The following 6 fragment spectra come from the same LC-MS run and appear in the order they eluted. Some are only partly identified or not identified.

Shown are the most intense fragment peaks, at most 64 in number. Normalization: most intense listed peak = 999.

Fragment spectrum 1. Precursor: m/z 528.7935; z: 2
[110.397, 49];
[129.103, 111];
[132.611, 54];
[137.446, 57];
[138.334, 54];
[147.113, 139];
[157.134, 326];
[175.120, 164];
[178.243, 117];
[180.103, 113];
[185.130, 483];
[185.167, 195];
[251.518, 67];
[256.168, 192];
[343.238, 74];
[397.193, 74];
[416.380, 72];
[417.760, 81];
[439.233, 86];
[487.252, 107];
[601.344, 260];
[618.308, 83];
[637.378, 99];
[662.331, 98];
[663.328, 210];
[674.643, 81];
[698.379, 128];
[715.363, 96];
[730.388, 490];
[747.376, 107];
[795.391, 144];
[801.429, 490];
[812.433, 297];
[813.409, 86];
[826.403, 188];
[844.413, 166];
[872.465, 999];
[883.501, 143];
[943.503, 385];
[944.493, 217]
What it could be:
#1 LAAAENQALR: confident, 99%
Modified residues: none | Share of listed intensity explained: 51% | Backbone bonds with an ion: 6 of 9 | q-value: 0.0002
Peaks accounted for: 175.120 y1 | 601.344 y5 | 730.388 y6 | 801.429 y7 | 872.465 y8 | 943.503 y9 | 185.130 b2 | 256.168 b3 | 157.134 a2

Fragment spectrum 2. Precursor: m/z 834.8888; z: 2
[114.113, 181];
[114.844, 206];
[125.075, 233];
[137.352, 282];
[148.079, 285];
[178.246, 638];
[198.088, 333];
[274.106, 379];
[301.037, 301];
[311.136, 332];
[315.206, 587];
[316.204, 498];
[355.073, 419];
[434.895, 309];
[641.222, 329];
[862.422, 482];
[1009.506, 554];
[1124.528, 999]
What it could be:
#1 ASGESLDFSQTEQAAK: tentative, 60%
Peaks accounted for: 862.422 y8 | 1009.506 y9 | 1124.528 y10 | 198.088 b3-H2O | 274.106 SGE internal

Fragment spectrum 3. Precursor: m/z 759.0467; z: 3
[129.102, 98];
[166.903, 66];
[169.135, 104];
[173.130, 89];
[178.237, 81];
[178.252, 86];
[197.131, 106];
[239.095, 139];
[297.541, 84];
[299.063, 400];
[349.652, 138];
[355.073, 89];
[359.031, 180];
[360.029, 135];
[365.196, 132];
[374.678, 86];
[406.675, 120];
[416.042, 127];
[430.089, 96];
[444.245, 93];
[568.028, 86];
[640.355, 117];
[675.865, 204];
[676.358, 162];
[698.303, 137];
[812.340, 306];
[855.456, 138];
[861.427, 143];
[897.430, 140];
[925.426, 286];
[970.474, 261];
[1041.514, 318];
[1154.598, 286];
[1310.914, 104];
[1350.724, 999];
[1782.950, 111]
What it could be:
#1 HGGLGEM[Oxidation]NIPVLADTNHQISR: fairly confident, 90%
Modified residues: oxidation on M7 | Share of listed intensity explained: 63% | Backbone bonds with an ion: 9 of 20 | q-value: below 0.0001
Peaks accounted for: 640.355 y5 | 855.456 y7 | 970.474 y8 | 1041.514 y9 | 1154.598 y10 | 1350.724 y12 | 675.865 y12 2+ | 365.196 b4 | 698.303 b7 | 349.652 b7 2+ | 812.340 b8 | 406.675 b8 2+ | 925.426 b9 | 861.427 b9-CH4SO | 897.430 a9 | 169.135 PV-CO internal | 197.131 PV internal

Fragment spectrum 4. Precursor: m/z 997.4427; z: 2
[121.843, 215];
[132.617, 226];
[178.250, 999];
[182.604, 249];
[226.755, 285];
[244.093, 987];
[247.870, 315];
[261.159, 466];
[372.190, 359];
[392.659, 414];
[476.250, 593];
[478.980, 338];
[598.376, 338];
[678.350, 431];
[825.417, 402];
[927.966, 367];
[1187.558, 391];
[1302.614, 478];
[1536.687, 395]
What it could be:
#1 GADVDSFDFSQFTTSQNK: fairly confident, 90%
Modified residues: none | Share of listed intensity explained: 55% | Backbone bonds with an ion: 8 of 17 | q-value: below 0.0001
Peaks accounted for: 261.159 y2 | 476.250 y4 | 678.350 y6 | 825.417 y7 | 1187.558 y10 | 1302.614 y11 | 1536.687 y13 | 244.093 b3 | 372.190 y3-NH3

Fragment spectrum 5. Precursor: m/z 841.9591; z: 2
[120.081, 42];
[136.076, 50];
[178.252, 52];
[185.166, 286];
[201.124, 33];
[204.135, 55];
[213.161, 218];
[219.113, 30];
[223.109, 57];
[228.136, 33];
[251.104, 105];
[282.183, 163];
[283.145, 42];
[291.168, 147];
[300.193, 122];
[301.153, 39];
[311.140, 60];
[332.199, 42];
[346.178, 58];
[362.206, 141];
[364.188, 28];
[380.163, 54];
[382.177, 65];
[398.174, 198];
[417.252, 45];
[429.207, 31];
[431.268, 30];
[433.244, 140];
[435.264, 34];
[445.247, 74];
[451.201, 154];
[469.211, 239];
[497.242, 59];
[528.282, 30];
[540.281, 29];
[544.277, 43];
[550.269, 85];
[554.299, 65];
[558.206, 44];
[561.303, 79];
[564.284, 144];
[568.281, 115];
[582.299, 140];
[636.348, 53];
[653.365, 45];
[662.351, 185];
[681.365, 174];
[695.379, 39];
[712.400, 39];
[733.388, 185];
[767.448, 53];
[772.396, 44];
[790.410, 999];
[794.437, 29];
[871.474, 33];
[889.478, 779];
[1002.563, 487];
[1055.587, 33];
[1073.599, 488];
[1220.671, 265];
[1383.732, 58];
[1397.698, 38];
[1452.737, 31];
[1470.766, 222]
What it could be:
#1 VISYFAIVGATQAASGK: confident, 99%
Modified residues: none | Share of listed intensity explained: 84% | Backbone bonds with an ion: 14 of 16 | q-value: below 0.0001
Peaks accounted for: 204.135 y2 | 291.168 y3 | 362.206 y4 | 433.244 y5 | 561.303 y6 | 662.351 y7 | 733.388 y8 | 790.410 y9 | 889.478 y10 | 445.247 y10 2+ | 1002.563 y11 | 1073.599 y12 | 1220.671 y13 | 1383.732 y14 | 1470.766 y15 | 213.161 b2 | 300.193 b3 | 681.365 b6 | 544.277 y6-NH3 | 772.396 y9-H2O | 871.474 y10-H2O | 1055.587 y12-H2O | 282.183 b3-H2O | 185.166 a2 | 653.365 a6 | 201.124 IS internal | 219.113 FA internal | 223.109 SY-CO internal | 228.136 VGA internal | 251.104 SY internal | 283.145 YF-CO internal | 301.153 ATQ internal | 311.140 YF internal | 332.199 FAI internal | 346.178 ISY-H2O internal | 364.188 ISY internal | 380.163 SYF-H2O internal | 382.177 YFA internal | 398.174 SYF internal | 431.268 FAIV internal | 469.211 SYFA internal | 120.081 imm. F | 136.076 imm. Y

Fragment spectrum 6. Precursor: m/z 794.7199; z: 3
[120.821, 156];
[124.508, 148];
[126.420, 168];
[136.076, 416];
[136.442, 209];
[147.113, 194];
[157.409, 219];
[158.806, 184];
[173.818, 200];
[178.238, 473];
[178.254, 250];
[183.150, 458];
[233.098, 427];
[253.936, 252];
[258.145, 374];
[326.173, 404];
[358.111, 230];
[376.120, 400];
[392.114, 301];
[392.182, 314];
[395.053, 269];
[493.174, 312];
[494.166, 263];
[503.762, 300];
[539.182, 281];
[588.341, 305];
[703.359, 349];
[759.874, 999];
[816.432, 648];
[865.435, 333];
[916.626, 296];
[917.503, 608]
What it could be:
#1 EMDYIVLPIDM[Oxidation]ETIDNVVEK: fairly confident, 90%
Modified residues: oxidation on M11 | Share of listed intensity explained: 58% | Backbone bonds with an ion: 8 of 19 | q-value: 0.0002
Peaks accounted for: 147.113 y1 | 588.341 y5 | 703.359 y6 | 816.432 y7 | 917.503 y8 | 759.874 y13 2+ | 376.120 b3 | 539.182 b4 | 258.145 y2-H2O | 358.111 b3-H2O | 233.098 a2 | 326.173 PID internal | 392.114 DM[Oxidation]E internal | 392.182 DYI internal | 136.076 imm. Y

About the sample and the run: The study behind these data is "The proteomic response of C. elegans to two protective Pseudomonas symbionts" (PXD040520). The sample was prepared from Caenorhabditis elegans. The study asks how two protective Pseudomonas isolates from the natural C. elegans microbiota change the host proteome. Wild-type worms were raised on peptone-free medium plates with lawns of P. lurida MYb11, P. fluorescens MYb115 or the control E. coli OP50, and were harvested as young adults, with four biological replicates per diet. Recorded for this sample: material: whole body; genotype: wild type; treatment: Pseudomonas lurida MYb11; time: 12 h post L4 (young adult); medium: peptone-free medium plates. The peptides result from digestion with trypsin. These are HCD spectra acquired on Orbitrap Fusion Lumos.